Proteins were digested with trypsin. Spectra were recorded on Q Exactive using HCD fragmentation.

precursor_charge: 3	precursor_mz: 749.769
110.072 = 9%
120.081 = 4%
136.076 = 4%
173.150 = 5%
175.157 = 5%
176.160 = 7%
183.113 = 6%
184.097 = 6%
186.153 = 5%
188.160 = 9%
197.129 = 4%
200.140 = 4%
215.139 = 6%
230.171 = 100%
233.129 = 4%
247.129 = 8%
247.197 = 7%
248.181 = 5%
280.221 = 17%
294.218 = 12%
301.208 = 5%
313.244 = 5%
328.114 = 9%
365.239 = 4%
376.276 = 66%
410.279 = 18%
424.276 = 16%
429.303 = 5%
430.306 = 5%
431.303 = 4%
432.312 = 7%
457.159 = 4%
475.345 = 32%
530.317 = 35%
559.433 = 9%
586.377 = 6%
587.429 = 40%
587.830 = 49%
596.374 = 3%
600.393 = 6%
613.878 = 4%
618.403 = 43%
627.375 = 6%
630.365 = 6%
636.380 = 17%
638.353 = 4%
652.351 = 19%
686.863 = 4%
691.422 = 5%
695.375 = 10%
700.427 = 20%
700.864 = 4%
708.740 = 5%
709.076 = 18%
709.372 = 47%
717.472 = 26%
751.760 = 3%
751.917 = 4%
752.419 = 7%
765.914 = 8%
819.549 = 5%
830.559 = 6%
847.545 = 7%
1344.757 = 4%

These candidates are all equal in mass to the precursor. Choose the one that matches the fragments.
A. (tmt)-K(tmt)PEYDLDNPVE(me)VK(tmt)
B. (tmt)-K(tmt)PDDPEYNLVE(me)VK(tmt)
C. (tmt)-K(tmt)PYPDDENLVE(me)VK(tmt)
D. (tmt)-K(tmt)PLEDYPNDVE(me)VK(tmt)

C, sequence (tmt)-K(tmt)PYPDDENLVE(me)VK(tmt).

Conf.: 0.90
Interpreted peaks: tag ion = 230.17; y1 = 376.28; b6²⁺ = 587.83; b8²⁺ = 709.37; y3 = 618.40; b1 = 587.43; b5²⁺ = 530.32; y2 = 475.35; y4 = 717.47; b7²⁺ = 652.35; b3²⁺ = 424.28; b1²⁺ = 294.22; internal PDD = 328.11; a1 = 559.43; b9²⁺ = 765.91; b3 = 847.55; y5 = 830.56; y3-H2O = 600.39; a3 = 819.55; immonium Y = 136.08; internal PDDE = 457.16